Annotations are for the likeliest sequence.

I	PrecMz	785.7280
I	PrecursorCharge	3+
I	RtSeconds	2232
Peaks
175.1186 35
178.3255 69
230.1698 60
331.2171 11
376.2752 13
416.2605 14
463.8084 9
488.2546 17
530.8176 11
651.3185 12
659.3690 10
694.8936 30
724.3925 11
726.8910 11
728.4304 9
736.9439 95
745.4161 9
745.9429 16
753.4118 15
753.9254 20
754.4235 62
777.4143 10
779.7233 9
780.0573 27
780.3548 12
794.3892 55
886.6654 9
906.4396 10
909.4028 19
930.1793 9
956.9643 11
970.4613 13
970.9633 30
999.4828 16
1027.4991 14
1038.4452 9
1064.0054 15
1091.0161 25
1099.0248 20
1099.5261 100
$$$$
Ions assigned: y1+ +R 175.1186 | y3+ +LQ 416.2605 | y7++ 530.8176 | y9++ +QE 659.3690 | b2+ +(tmt)-EQ(deam) 488.2546 | b3+ +Y 651.3185 | b4+ +E 780.3548 | b5+ +E 909.4028 | b6+ +E 1038.4452 | b12++ 970.4613 | a1+ 331.2171 | p-H2O+++ 779.7233 | p-NH3+++ 780.0573 | cleaved tag 230.1698
Candidate sequences:
- (tmt)-EQ(deam)YEEEQESK(tmt)AELQR, probability 0.98
Modifications: a TMT 6/10/11-plex tag on the N-terminus, deamidation on Q2 and a TMT 6/10/11-plex tag on K10; Chemical formula: C94[13C]8H161N23[15N]2O38; Calculated mass: 2354.1643 Da; Share of listed intensity explained: 27%; Source protein: Myosin-2 (Myh2, G3UW82); Residues whose order the peaks leave open: E1-Q2, Q7-E8, S9-E12, L13-Q14

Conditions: Sample: Mus musculus. Recorded for this sample: strain: C57BL/6J; material: quadriceps muscle; extract: TiO2 phosphopeptide enrichment (acetyl-lysine flow-through); sex: male; mixed groups: young, aged, aged + Corylin, pooled reference. The protease used was trypsin. These spectra were measured on Orbitrap Fusion Lumos.